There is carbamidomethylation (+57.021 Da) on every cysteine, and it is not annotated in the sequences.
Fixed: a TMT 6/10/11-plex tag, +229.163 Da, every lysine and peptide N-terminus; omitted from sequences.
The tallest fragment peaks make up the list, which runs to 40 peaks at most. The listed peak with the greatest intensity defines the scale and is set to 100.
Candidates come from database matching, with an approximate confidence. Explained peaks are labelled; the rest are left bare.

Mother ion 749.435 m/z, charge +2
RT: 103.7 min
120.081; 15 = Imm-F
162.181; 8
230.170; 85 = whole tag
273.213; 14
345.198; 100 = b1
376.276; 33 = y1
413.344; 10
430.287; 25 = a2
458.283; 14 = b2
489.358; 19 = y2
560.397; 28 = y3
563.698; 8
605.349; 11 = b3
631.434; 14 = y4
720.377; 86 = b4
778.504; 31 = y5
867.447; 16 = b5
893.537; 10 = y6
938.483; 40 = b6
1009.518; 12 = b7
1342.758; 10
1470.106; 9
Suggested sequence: DIFDFAALK - almost certain, 99%
Monoisotopic mass: 1496.8645 Da; Backbone bonds with an ion: 8 of 8; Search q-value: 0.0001; Source protein: Phosphoglucomutase-1 (pgm1, Q7SXW7); Observed mass: 1496.855 Da; Order not fixed by the main ion series: none

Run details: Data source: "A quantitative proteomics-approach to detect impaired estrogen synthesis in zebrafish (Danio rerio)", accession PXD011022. Material from Danio rerio was analysed. The sample: material: liver; time: 21 days exposure. Peptides were generated by digestion with trypsin. Data were collected on Q Exactive.